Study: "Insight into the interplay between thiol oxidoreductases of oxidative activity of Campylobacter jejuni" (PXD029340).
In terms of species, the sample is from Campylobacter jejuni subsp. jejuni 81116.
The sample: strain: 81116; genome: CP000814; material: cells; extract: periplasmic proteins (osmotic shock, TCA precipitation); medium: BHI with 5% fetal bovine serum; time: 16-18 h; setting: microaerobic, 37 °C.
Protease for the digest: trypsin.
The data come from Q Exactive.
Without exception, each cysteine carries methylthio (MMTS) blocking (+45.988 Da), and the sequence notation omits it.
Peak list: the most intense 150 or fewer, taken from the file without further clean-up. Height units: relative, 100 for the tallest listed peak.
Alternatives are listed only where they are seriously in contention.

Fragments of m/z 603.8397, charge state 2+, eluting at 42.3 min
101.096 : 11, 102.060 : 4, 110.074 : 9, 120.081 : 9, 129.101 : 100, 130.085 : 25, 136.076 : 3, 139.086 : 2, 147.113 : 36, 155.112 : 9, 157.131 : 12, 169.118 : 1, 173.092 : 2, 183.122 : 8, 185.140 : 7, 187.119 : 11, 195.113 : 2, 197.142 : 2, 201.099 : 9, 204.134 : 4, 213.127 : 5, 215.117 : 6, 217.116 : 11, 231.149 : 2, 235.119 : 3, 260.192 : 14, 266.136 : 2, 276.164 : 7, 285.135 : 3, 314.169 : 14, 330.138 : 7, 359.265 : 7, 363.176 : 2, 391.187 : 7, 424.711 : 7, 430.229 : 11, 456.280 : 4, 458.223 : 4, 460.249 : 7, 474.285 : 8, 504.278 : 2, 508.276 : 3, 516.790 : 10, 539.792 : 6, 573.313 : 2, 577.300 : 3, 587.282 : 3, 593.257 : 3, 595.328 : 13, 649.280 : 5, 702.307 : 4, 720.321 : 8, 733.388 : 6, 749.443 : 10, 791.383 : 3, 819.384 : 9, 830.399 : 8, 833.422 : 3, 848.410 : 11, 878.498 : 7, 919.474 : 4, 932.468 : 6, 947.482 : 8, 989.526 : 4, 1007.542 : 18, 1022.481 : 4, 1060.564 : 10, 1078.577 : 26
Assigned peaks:
y1-H2O: 129.101
y1: 147.113
y9: 1078.577
y1-NH3: 130.085
y8: 1007.542
parent-NH3^2: 595.328
b7: 848.410
a4: 430.229
b9: 1060.564
F immonium: 120.081
b8: 947.482
b7-H2O: 830.399
y3: 359.265
y7: 878.498
b7^2: 424.711
y9^2: 539.792
b6: 733.388
b4: 458.223
y8-H2O: 989.526
y4-H2O: 456.280
b5-H2O: 587.282
y8^2: 504.278
Rank 1: KAEEFKDVLK (confidence 99%)
PTMs: none
Chemical formula: C55H91N13O17
Explained intensity: 54%
Cleavages seen: 8 of 9
From protein: Aspartate ammonia-lyase (aspA, A0A5T2CP69)
Protein positions: 174-183
Protein's organism: Campylobacter jejuni
Precursor neutral mass: 1205.665 Da
Order not fixed by the main ion series: F5-K6